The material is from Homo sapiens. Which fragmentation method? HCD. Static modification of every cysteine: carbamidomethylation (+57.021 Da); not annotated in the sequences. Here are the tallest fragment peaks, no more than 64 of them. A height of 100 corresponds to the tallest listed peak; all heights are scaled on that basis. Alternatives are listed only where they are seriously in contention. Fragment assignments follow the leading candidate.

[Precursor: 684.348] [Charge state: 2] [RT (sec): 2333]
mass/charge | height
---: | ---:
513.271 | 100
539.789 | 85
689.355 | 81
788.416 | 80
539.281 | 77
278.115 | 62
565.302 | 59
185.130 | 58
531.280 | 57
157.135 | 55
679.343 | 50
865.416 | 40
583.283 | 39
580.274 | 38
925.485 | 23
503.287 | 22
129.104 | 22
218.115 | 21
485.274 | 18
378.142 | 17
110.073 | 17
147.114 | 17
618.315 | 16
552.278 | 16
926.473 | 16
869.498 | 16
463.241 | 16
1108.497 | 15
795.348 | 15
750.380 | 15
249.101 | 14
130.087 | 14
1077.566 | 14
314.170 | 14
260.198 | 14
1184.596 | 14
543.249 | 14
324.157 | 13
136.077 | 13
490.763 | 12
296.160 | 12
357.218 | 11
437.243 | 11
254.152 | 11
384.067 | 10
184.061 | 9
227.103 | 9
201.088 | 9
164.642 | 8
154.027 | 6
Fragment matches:
imm(H)	110.07
y1-H2O	129.10
y1-NH3	130.09
y1	147.11
a2	157.14
b2	185.13
y2	260.20
b3-H2O	296.16
b3	314.17
y3-NH3	357.22
y8++	463.24
y4-H2O	485.27
y4	503.29
a5	552.28
b5	580.27
y10-H2O++	583.28
y5	618.32
b6	679.34
y6	689.36
b7	750.38
y7	788.42
b8	865.42
y8	925.49
b10	1108.50
Sequences that fit: {"ALEEHVADENLK": 0.99}
Mods: none; Formula: C58H94N16O22